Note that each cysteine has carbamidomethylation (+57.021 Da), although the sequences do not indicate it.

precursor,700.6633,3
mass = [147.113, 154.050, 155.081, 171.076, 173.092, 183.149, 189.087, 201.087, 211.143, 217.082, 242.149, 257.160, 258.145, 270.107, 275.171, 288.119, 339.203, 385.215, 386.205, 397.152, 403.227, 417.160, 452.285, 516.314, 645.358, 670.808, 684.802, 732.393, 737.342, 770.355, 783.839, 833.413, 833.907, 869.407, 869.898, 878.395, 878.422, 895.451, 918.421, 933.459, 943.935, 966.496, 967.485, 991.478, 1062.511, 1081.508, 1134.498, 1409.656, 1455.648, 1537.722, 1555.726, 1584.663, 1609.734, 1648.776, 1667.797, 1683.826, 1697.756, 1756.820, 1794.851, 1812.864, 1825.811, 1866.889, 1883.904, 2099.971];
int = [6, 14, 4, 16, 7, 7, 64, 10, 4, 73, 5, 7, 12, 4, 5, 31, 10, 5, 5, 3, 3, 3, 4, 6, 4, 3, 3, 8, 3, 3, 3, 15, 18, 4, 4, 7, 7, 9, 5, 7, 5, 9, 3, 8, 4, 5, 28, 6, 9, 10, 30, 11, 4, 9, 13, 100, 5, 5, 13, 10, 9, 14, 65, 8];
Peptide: SEAEPLQLIDAYSELQQK plus a calcium ion in place of two protons (+37.947 Da), site not determined (high)
Fragment annotation:
* 147.113 = y1+ +K
* 275.171 = y2+ +Q
* 403.227 = y3+ +Q
* 516.314 = y4+ +L
* 645.358 = y5+ +E
* 732.393 = y6+ +S
* 895.451 = y7+ +Y
* 966.496 = y8+ +A
* 737.342 = y12++
* 1683.826 = y14+ +PL
* 1812.864 = y15+ +E
* 1883.904 = y16+ +A
* 217.082 = b2+ +SE
* 288.119 = b3+ +A
* 417.160 = b4+ +E
* 1134.498 = b10+
* 1584.663 = b14+
* 1697.756 = b15+ +L
* 1825.811 = b16+ +Q
* 257.160 = y2-H2O+
* 258.145 = y2-NH3+
* 386.205 = y3-NH3+
* 878.422 = y7-NH3+
* 833.413 = y14-H2O++
* 833.907 = y14-NH3++
* 1794.851 = y15-H2O+
* 1866.889 = y16-NH3+
* 933.459 = y16-H2O++
* 270.107 = b3-H2O+
* 189.087 = a2+
* 2099.971 = parent+
* 173.092 = internal EA-CO
* 183.149 = internal PL-CO
* 201.087 = internal EA
* 211.143 = internal PL
* 242.149 = internal LQ
* 339.203 = internal PLQ
* 452.285 = internal PLQL

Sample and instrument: This one is from Verticillium dahliae JR2. Sample details: strain: JR2; material: mycelium; medium: simulated xylem medium; time: 2 days; extract: GFP pull-down eluate. The protease used was trypsin. Spectrometer: Q Exactive HF. These are deconvoluted peaks, so an ion of higher charge, the precursor included, can appear at its 1+ m/z.